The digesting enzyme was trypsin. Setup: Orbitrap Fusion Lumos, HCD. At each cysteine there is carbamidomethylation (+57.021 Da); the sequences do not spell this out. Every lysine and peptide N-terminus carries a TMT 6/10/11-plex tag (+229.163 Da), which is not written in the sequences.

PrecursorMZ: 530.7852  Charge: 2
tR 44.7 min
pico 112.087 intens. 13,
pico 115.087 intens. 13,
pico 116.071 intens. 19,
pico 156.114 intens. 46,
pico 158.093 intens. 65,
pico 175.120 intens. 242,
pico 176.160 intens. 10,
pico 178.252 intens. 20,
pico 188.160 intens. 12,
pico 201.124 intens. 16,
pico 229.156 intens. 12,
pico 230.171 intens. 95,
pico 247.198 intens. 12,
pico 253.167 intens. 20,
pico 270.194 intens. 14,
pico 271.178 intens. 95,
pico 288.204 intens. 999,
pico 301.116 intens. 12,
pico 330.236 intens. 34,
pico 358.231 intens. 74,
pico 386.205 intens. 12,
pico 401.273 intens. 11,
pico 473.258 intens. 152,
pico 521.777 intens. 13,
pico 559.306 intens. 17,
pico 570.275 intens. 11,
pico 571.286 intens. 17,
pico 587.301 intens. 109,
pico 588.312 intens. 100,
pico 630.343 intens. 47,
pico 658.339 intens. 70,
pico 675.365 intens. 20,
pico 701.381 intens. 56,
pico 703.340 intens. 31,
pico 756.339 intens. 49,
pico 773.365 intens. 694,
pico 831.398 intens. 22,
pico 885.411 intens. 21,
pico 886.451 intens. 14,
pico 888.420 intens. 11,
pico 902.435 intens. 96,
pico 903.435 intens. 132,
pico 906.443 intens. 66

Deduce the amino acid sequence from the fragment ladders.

The precursor at m/z 530.7852, charge 2+, has a neutral mass of 1059.556 Da.

y series from the C-terminal end, starting value H2O + H+ (19.018):
y1 175.120: +156.102 = R
y2 288.204: +113.084 = L/I
y ion 588.312: +300.108 = a gap, perhaps H + Y, or N + W
y ion 703.340: +115.028 = D
From: last y ion; to: whole peptide (MH+); difference: 357.22 = Q with the terminal +229.16

b ladder as read from the N-terminus, with a proton (1.007) as the base:
b1 358.231: +357.224 = Q with the terminal +229.16
b2 473.258: +115.027 = D
b3 587.301: +114.043 = N
b4 658.339: +71.038 = A
b5 773.365: +115.026 = D
b6 886.451: +113.086 = L/I
From the end of the b ladder to the whole peptide (MH+, less water): 156.10 = R

It matches QDNADLR, which is 1059.551 Da by calculation. The mass differences alone cannot distinguish L from I.

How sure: secure
Peak annotations: 112.087: immonium R-NH3 | 158.093: y1-NH3 | 175.120: y1 | 230.171: intact tag | 270.194: y2-H2O | 271.178: y2-NH3 | 288.204: y2 | 301.116: int. DNA | 330.236: a1 | 358.231: b1 | 386.205: y3-NH3 | 473.258: b2 | 521.777: precursor-H2O++ | 559.306: a3 | 570.275: b3-NH3 | 571.286: y5-NH3 | 587.301: b3 | 588.312: y5 | 630.343: a4 | 658.339: b4 | 703.340: y6 | 756.339: b5-NH3 | 773.365: b5 | 886.451: b6